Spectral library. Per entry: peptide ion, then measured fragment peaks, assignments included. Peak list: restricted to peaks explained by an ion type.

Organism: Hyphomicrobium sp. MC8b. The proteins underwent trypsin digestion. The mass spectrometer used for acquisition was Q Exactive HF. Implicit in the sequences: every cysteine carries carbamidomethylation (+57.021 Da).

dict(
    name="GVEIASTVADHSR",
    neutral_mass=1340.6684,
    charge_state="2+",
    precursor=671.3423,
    mzs=[102.055, 110.071, 129.102, 157.097, 157.134, 175.118, 185.129, 215.139, 229.118, 243.134, 262.151, 286.139, 382.181, 399.210, 514.233, 585.272, 684.343, 785.387, 854.406, 872.418, 943.459, 1056.545, 1185.596],
    intensities=[18, 5, 100, 92, 4, 20, 5, 22, 4, 5, 9, 65, 4, 66, 9, 28, 23, 20, 5, 62, 86, 19, 7],
    label=["imm. E", "imm. H", "a2", "b2", "internal IA-CO", "y1", "internal IA", "internal EI-CO", "internal VE", "internal EI", "y2", "b3", "y3-NH3", "y3", "y4", "y5", "y6", "y7", "y8-H2O", "y8", "b10", "y10", "y11"]
)
Estimated confidence: confident, 99%

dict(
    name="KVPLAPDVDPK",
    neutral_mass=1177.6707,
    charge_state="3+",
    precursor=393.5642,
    mzs=[84.081, 86.097, 101.108, 129.102, 130.086, 147.113, 200.176, 210.161, 211.144, 226.155, 227.136, 228.170, 244.165, 282.181, 308.199, 310.213, 312.154, 325.224, 330.130, 359.193, 410.311, 421.280, 427.182, 438.304, 458.257, 481.349, 509.346, 573.284, 670.342],
    intensities=[59, 26, 5, 49, 8, 27, 4, 2, 28, 21, 2, 2, 100, 37, 1, 2, 10, 6, 1, 1, 8, 6, 37, 9, 2, 8, 2, 2, 5],
    label=["imm. K-NH3", "imm. L/I", "a1", "y1-H2O", "y1-NH3", "y1", "a2", "b2-H2O", "b2-NH3", "y2-H2O", "y2-NH3", "b2", "y2", "internal PLA", "b3-NH3", "internal VPL", "internal PDV", "b3", "internal DVD", "y3", "a4", "b4-NH3", "internal PDVD", "b4", "y4", "a5", "b5", "y5", "y6"]
)
Estimated confidence: confident, 99%